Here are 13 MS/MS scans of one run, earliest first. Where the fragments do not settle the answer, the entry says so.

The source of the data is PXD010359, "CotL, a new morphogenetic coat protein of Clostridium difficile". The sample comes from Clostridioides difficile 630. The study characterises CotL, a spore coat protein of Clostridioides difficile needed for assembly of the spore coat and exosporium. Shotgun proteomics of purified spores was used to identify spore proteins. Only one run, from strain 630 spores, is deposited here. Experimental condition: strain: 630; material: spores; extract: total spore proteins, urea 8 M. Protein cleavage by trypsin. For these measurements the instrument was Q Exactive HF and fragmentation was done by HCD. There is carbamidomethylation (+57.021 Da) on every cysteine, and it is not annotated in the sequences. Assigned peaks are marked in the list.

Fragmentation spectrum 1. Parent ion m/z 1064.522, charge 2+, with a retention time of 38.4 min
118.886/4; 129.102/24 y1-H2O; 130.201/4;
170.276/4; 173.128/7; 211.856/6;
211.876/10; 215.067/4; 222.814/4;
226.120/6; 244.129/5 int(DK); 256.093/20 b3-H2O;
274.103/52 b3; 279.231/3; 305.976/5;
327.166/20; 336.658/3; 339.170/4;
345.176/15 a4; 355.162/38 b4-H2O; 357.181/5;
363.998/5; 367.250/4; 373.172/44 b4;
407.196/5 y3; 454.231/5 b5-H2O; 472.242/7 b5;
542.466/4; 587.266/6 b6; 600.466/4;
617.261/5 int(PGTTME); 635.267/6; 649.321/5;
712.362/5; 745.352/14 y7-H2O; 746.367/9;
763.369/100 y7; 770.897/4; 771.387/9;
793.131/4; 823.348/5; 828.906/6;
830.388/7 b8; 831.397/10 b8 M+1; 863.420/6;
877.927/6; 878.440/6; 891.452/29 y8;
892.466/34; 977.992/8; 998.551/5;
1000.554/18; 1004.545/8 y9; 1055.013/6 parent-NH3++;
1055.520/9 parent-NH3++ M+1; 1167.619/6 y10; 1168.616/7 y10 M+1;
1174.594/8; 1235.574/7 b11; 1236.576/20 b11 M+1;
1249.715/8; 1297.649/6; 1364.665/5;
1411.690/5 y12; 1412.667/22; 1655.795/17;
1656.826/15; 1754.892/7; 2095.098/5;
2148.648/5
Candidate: GDTVVDKDEYIKPGTTMEK via the M+2 peak - confident
Molecular formula: C91H148N22O34S; Share of listed intensity explained: 57%; Source protein: Acetyl-CoA acetyltransferase (thlA, Q18AR0)

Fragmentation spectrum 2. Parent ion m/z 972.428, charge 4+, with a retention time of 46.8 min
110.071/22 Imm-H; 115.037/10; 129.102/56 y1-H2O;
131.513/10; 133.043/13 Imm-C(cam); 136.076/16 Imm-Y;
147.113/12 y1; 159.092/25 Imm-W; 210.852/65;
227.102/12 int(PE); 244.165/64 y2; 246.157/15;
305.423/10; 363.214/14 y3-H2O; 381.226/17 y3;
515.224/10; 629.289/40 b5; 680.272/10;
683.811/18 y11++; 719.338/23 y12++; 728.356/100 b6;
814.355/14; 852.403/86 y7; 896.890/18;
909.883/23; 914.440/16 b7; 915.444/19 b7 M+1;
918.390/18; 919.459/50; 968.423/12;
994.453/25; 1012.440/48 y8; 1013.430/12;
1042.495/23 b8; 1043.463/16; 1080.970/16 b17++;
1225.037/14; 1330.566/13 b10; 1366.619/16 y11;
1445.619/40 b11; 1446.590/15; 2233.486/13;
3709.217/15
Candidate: RDEEVVWQCQN(+0.98)CGHVYVGTEAPEKCPVCDHPK via the M+2 peak - probable; or RDEEVVWQCQ(+0.98)NCGHVYVGTEAPEKCPVCDHPK via the M+2 peak - unlikely
Molecular formula: C163H246N48O55S4; Share of listed intensity explained: 65%; Source protein: Rubrerythrin (rbr, Q18A24)

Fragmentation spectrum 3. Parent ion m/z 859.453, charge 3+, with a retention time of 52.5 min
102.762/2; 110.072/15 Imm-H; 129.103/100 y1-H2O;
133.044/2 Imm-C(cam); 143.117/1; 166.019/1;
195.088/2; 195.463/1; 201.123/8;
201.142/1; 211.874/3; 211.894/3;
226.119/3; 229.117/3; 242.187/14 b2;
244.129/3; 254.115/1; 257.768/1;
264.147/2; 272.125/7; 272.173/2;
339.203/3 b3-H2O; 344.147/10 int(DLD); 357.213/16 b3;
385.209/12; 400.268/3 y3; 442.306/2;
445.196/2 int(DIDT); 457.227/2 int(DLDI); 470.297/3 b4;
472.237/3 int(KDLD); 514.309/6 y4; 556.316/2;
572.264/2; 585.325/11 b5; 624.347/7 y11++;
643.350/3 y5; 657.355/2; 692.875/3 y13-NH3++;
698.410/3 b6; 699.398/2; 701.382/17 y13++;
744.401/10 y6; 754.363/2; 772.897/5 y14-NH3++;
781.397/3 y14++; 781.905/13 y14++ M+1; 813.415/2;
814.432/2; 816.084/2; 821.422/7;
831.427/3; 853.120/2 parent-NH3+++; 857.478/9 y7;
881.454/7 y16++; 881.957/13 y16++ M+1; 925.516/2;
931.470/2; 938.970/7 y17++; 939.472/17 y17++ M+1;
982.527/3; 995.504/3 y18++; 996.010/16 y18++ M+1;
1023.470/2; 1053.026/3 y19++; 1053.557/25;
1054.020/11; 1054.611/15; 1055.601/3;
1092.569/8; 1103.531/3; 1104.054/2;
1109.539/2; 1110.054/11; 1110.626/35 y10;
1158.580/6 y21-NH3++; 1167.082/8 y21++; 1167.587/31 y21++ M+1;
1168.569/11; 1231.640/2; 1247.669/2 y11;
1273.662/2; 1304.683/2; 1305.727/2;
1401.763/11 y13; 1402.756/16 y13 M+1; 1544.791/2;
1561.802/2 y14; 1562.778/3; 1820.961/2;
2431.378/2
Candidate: IKDLDIDTVCPGHGPVLTENPRK via the M+2 peak - confident
Molecular formula: C111H184N32O36S; Share of listed intensity explained: 69%; Source protein: Oxidoreductase (CD630_16230, Q186H7)

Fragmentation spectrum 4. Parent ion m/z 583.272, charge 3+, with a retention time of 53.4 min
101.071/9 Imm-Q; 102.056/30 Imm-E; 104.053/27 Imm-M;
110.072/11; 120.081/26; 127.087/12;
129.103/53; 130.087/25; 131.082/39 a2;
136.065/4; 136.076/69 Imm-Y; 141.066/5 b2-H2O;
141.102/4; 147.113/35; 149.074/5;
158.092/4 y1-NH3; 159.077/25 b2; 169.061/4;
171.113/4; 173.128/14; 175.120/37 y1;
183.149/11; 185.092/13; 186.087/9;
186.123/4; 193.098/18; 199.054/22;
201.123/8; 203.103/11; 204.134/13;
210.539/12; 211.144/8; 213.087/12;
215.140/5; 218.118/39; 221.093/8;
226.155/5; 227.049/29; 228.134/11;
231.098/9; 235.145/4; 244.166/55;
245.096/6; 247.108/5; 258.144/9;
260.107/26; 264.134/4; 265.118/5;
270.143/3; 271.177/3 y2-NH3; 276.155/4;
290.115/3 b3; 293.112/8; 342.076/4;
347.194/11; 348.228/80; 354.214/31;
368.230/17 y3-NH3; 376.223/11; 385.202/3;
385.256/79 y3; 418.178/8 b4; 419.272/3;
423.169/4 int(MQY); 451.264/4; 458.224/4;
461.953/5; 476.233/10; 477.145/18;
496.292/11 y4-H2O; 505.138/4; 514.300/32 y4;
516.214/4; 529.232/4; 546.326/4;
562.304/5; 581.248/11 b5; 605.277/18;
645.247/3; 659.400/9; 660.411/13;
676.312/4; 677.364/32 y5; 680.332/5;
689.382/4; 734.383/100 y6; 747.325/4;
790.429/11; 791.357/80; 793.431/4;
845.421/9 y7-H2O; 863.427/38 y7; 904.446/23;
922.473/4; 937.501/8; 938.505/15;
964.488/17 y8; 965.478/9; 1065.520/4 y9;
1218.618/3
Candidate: SAMQYTTTEGYEPLR via the M+1 peak - confident
Molecular formula: C75H115N19O27S; Share of listed intensity explained: 38%; Source protein: Aminotransferase (CD630_36640, Q181R8)

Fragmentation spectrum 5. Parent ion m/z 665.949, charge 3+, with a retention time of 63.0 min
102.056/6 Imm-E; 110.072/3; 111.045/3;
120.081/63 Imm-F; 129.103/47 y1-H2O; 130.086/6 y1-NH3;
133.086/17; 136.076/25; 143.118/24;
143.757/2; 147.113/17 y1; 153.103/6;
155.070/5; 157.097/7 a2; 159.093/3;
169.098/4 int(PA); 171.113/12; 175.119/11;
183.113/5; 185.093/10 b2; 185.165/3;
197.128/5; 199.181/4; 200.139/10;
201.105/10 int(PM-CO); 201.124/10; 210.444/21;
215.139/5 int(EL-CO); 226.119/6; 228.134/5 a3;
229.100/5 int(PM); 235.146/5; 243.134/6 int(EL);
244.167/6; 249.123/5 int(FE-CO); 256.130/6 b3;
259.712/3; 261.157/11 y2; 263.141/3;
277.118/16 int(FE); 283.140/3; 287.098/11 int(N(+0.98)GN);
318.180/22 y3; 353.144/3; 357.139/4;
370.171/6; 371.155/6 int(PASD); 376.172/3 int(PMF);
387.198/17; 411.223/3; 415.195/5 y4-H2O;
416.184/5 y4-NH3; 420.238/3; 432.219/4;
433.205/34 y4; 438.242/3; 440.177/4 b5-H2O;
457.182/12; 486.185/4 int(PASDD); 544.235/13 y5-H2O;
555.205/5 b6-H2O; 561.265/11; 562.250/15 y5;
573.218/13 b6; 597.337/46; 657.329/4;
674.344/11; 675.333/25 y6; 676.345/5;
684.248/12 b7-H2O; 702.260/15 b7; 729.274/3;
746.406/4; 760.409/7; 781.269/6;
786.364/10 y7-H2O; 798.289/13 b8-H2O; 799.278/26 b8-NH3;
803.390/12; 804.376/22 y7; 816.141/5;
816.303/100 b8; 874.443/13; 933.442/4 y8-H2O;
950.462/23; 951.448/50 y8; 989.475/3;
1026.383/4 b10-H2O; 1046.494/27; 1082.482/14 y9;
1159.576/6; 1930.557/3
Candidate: SPASDDENPMFELEN(+0.98)GNK via the M+1 peak - probable
Molecular formula: C82H123N21O35S; Share of listed intensity explained: 60%; Source protein: (R)-2-hydroxy-4-methylpentanoate CoA-transferase (hadA, Q5U921)

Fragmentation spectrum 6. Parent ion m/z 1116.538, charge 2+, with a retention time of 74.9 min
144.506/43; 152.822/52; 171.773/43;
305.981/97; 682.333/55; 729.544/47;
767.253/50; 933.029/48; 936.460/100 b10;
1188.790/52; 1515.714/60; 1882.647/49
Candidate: NVAYVAGGGFFPN(+0.98)GGRENTFR via the M+1 peak - unlikely

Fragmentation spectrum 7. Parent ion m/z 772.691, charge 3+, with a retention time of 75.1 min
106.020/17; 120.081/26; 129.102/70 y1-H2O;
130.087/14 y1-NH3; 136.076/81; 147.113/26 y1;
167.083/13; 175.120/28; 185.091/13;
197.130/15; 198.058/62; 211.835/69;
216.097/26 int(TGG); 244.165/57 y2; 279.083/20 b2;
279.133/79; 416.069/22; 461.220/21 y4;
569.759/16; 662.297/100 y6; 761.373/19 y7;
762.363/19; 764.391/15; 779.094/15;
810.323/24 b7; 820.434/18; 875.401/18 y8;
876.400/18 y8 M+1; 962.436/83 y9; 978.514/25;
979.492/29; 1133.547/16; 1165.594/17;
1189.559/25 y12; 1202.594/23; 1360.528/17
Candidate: MM(+15.99)TEMGLLTTGGLSNVSNGCPK via the M+2 peak - possible; or M(+15.99)MTEMGLLTTGGLSNVSNGCPK via the M+2 peak - unlikely
The doubt is over which residue is modified.
Source protein: Bifunctional carbon monoxide dehydrogenase/acetyl-CoA synthase, methyltransferase subunit (CD630_07270, Q189S6)

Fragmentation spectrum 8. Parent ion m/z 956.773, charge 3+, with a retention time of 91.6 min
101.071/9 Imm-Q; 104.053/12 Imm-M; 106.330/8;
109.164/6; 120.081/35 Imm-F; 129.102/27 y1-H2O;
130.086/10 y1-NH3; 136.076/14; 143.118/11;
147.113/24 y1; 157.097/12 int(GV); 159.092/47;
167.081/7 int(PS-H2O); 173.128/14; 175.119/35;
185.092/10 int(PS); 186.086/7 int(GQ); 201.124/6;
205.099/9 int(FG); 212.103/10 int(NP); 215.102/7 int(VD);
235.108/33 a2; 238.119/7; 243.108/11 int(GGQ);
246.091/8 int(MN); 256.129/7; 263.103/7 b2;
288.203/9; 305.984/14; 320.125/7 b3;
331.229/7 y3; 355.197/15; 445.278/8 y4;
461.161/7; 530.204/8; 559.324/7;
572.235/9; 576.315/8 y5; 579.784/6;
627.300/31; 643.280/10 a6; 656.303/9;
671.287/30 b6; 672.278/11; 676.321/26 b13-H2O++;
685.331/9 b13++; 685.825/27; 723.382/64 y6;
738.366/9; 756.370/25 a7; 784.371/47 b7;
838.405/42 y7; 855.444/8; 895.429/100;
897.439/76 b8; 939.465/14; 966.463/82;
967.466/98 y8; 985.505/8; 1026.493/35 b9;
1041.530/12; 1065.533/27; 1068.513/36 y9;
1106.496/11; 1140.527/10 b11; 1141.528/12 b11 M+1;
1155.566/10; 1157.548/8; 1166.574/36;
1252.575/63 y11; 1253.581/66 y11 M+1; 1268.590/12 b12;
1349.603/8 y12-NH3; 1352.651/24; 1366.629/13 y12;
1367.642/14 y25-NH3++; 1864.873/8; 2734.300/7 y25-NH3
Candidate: DFGVDHIIEGGQTMNPSTEDFMNAIK via the M+2 peak - confident
Molecular formula: C123H188N32O43S2; Share of listed intensity explained: 59%; Source protein: Phosphatase (CD630_25610, Q182P9)

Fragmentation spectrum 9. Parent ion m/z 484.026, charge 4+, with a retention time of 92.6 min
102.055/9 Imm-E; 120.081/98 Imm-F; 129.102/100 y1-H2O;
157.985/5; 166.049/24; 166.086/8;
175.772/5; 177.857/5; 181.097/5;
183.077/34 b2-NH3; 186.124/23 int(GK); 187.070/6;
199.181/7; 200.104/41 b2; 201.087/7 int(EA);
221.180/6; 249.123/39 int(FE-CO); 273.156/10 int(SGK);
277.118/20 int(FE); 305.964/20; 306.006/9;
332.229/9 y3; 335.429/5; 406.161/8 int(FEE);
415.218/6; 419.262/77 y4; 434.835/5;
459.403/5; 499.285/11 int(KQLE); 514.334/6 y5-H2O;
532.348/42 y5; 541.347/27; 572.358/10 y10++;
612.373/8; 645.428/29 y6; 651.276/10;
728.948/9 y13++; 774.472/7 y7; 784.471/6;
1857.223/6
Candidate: AQFEEAIKQLEIISGKK via the M+1 peak - confident
Molecular formula: C87H146N22O27; Share of listed intensity explained: 77%

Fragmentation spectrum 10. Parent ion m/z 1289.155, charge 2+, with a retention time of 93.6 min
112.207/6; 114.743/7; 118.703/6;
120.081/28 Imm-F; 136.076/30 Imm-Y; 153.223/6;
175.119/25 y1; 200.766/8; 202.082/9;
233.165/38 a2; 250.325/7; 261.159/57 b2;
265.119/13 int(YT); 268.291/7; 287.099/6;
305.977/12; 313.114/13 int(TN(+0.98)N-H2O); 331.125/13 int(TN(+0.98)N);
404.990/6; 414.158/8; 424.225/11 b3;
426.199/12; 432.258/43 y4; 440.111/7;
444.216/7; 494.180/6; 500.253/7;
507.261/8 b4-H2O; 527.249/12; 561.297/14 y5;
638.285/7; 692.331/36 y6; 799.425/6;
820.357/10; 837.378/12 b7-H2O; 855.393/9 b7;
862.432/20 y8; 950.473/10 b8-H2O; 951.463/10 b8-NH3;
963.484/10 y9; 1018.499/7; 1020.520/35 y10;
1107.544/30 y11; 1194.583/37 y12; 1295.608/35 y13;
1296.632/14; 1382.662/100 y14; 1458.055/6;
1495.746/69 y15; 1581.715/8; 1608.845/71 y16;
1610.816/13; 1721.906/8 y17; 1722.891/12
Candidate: LFYTN(+0.98)NTILLSTSSGTGLMEGSIR via the M+1 peak - possible; or LFYTNN(+0.98)TILLSTSSGTGLMEGSIR via the M+1 peak - possible; or LFYTNNTILLSTSSGTGLMEGSIR via the M+2 peak - unlikely
The 1 Da shift has two readings: isotope or deamidation.
Source protein: Serine-pyruvate aminotransferase (CD630_09940, Q18AJ4)

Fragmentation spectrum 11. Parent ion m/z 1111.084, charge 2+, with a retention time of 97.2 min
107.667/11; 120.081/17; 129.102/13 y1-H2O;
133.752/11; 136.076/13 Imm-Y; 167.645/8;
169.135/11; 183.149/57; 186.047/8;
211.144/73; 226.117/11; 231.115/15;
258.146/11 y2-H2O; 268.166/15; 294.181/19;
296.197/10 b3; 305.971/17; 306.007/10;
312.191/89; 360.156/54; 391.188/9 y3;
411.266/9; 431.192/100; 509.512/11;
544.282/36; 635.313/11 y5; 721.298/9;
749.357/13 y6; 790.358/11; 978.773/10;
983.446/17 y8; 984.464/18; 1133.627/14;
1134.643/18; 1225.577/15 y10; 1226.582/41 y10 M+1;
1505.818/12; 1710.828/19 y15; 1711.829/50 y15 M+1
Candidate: VVPLTPTSSILEAYNLMDEK via the M+1 peak - probable
Molecular formula: C99H162N22O33S; Share of listed intensity explained: 25%; Source protein: inorganic diphosphatase (ppaC, Q18D73)

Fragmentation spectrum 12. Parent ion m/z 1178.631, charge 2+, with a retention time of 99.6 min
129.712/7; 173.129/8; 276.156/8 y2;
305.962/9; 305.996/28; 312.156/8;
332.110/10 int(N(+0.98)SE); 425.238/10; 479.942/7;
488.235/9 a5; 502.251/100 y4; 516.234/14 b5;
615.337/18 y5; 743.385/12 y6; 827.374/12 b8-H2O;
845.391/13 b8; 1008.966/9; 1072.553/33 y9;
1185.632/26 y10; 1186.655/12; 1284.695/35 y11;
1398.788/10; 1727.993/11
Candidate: IAN(+0.98)SEISELIVLDTIQLPEEK via the M+1 peak - probable
Molecular formula: C104H175N23O38; Share of listed intensity explained: 71%; Source protein: Ribose-phosphate pyrophosphokinase (prs, Q181B3)

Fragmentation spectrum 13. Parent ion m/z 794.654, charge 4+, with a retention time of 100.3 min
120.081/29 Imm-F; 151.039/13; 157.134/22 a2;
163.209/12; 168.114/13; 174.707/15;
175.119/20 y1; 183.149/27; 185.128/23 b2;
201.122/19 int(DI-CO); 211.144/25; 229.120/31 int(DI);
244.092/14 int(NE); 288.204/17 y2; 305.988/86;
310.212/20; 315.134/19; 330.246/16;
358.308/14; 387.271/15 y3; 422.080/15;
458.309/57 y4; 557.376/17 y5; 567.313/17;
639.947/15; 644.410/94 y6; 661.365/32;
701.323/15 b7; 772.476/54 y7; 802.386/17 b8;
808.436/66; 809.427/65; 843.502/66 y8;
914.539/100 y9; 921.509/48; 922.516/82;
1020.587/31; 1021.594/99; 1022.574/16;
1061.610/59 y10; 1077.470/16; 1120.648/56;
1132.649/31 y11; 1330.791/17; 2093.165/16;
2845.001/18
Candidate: ALEAANMTIEDIDLVEANEAFAAQSVAVIR via the M+1 peak - probable; or ALEAANMTIEDIDLVEAN(+0.98)EAFAAQSVAVIR - unlikely
The 1 Da shift has two readings: isotope or deamidation.
Molecular formula: C137H224N36O48S; Share of listed intensity explained: 45%; Source protein: Acetyl-CoA acetyltransferase (thlA, Q18AR0)